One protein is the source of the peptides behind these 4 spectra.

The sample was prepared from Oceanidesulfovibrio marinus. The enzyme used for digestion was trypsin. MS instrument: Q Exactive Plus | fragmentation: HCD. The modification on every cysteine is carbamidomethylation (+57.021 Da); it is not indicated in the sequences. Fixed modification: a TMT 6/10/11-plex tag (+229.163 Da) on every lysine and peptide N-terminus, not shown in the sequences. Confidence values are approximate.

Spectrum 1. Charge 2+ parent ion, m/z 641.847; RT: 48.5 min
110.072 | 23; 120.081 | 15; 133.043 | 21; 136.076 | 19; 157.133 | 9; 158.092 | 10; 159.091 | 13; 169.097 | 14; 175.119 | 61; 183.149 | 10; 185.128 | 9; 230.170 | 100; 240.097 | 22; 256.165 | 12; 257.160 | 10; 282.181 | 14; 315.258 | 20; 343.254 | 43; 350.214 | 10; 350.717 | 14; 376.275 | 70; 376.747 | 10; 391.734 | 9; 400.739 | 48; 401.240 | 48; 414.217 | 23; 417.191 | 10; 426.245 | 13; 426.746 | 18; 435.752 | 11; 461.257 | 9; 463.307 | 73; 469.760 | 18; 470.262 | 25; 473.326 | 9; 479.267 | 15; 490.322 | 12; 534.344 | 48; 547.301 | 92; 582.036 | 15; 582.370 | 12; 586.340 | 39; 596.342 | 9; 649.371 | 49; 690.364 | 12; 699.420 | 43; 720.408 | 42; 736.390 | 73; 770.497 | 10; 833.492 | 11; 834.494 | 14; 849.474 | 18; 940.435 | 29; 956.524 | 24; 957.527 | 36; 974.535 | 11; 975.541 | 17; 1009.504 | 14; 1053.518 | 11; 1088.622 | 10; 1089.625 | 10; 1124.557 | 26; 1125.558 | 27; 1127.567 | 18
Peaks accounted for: 175.119 (y1), 547.301 (y4), 940.435 (y7), 343.254 (b1), 490.322 (b2), 736.390 (b4), 849.474 (b5), 1009.504 (b6), 158.092 (y1-17), 257.160 (y2-17), 417.191 (y3-17), 315.258 (a1), 120.081 (immonium F), 133.043 (immonium C(cam)), 230.170 (tag ion)
Peptide candidates:
1. LFMDICVR	almost certain, 99%
Probable second peptide in the scan: GEGLLTSSLLADASK (3+, m/z 640.71): 376.275 (y1), 463.307 (y2), 534.344 (y3), 586.340 (b4), 649.371 (y4), 699.420 (b5), 720.408 (y5), 833.492 (y6), 974.535 (b8)

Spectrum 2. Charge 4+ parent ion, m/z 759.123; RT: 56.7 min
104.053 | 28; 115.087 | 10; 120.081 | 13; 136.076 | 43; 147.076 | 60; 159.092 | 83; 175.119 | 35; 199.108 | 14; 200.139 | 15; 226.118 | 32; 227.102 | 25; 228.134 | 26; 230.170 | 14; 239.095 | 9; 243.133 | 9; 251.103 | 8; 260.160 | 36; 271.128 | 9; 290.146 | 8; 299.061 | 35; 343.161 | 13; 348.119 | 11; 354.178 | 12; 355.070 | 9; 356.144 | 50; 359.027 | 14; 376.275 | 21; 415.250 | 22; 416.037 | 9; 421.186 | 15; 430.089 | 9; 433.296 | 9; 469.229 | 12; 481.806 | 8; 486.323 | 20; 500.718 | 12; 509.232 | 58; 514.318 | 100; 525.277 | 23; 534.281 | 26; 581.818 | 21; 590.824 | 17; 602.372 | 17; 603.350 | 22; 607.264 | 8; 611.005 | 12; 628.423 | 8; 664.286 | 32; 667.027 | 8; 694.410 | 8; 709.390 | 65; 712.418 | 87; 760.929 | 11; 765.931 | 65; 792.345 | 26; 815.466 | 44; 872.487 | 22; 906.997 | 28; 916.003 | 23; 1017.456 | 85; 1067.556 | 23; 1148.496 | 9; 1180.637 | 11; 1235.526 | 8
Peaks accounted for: 175.119 (y1), 290.146 (y2), 421.186 (y3), 607.264 (y4), 664.286 (y5), 792.345 (y6), 1017.456 (y8), 509.232 (y8^2+), 1148.496 (y9), 1235.526 (y10), 415.250 (b2), 514.318 (b3), 712.418 (b5), 1067.556 (b8), 1180.637 (b9), 500.718 (y8-17^2+), 694.410 (b5-18), 486.323 (a3), 199.108 (PT internal), 200.139 (LN-28 internal), 226.118 (PQ internal), 227.102 (PE internal), 228.134 (LN internal), 243.133 (EL internal), 251.103 (YS internal), 343.161 (NID internal), 354.178 (PQQ internal), 356.144 (PEE internal), 469.229 (PEEL internal), 104.053 (immonium M), 136.076 (immonium Y), 159.092 (immonium W), 230.170 (tag ion)
Peptide candidates:
1. ANVPTPEELLNIDYSMPQQGWMDR	almost certain, 99%

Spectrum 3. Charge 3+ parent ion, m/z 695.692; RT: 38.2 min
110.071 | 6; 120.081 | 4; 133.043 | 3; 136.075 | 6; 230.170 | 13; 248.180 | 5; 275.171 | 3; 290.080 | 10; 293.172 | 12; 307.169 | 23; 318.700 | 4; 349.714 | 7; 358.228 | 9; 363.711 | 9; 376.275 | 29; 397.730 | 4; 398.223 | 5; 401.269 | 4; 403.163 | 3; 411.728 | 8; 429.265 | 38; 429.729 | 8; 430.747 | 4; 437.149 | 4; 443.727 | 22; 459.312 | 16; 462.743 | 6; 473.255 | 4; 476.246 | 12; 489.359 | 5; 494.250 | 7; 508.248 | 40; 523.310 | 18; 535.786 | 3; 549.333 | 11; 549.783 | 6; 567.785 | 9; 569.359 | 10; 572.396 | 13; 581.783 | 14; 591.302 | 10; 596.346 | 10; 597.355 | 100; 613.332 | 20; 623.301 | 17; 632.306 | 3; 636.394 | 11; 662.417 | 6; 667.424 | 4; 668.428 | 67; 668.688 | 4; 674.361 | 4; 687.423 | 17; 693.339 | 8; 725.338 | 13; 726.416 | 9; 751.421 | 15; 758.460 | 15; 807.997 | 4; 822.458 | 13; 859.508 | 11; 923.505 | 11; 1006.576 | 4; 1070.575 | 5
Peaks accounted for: 376.275 (y1), 523.310 (y2), 636.394 (y3), 318.700 (y3^2+), 751.421 (y4), 822.458 (y5), 411.728 (y5^2+), 923.505 (y6), 1070.575 (y7), 535.786 (y7^2+), 613.332 (b3), 307.169 (b3^2+), 726.416 (b4), 363.711 (b4^2+), 443.727 (b5^2+), 508.248 (b6^2+), 581.783 (b7^2+), 632.306 (b8^2+), 725.338 (b10^2+), 459.312 (y2-64), 572.396 (y3-64), 687.423 (y4-64), 758.460 (y5-64), 859.508 (y6-64), 1006.576 (y7-64), 591.302 (y8-18^2+), 549.333 (b3-64), 662.417 (b4-64), 623.301 (b8-18^2+), 674.361 (p-64^3+), 403.163 (ICE internal), 437.149 (CEF internal), 110.071 (immonium H), 120.081 (immonium F), 133.043 (immonium C(cam)), 230.170 (tag ion)
Peptide candidates:
1. M[+15.9949]VHICEFTADLM[+15.9949]K	almost certain, 99%

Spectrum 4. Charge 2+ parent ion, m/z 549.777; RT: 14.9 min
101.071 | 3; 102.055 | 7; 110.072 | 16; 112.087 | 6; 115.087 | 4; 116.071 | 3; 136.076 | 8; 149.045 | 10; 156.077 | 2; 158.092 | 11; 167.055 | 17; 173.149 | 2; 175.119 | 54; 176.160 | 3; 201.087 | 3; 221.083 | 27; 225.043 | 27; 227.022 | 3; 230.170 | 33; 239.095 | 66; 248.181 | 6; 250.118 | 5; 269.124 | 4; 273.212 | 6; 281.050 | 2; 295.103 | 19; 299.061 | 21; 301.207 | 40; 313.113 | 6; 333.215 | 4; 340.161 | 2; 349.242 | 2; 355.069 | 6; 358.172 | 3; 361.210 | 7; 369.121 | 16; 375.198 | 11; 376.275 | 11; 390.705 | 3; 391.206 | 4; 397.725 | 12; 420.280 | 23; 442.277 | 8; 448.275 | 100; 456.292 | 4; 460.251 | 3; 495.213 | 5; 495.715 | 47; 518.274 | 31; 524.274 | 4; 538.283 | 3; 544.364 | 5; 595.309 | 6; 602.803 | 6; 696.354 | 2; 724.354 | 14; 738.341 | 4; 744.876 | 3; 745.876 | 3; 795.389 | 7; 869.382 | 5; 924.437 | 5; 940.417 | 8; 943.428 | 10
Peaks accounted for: 175.119 (y1), 375.198 (y3), 738.341 (y6), 361.210 (b1), 524.274 (b2), 595.309 (b3), 724.354 (b4), 795.389 (b5), 924.437 (b6), 158.092 (y1-17), 358.172 (y3-17), 333.215 (a1), 696.354 (a4), 102.055 (immonium E), 112.087 (immonium R-17), 136.076 (immonium Y), 230.170 (tag ion)
Peptide candidates:
1. MYAEAER	almost certain, 99%

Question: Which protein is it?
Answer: (Fe-S)-binding protein (DQK91_17340, A0A6P1ZEM3).

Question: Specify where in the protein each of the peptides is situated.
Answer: ANVPTPEELLNIDYSMPQQGWMDR (2-25), LFMDICVR (87-94), MYAEAER (309-315), MVHICEFTADLMK (367-379).

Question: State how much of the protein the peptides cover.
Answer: They cover 10% of the protein, 52 of its 535 residues.